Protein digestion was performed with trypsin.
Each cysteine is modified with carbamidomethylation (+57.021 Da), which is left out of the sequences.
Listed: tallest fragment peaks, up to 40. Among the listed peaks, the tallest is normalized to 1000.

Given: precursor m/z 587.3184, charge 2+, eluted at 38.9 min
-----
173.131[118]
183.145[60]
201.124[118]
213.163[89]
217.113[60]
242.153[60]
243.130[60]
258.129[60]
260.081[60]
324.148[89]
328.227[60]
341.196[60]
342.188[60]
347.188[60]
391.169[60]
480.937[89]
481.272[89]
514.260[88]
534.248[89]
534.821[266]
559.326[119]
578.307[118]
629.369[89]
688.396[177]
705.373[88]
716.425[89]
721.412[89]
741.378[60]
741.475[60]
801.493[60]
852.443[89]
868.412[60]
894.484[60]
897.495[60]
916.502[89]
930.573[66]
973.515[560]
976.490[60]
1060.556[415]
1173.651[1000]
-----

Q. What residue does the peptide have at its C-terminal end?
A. Lysine (K)

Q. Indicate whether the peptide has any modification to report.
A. The answer is no.

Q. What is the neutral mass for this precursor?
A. M = (m/z − 1.00728) × 2 = 1172.622 Da.

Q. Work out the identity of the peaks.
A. 1173.651 (prec); 973.515 (y9); 1060.556 (y10); 688.396 (y6); 559.326 (y5); 201.124 (b2); 173.131 (a2); 578.307 (prec-H2O^2); 916.502 (y8); 347.188 (y3); 801.493 (y7)

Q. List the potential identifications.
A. ISGDLEVLAEK
Estimated confidence: 0.99
Could also be: none

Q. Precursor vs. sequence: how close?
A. The m/z calculates to 587.3217, so the error is -5.6 ppm.

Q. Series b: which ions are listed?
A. b2.

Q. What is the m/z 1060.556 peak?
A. m/z 1060.556: y10, the last 10 residues (SGDLEVLAEK), charge 1+.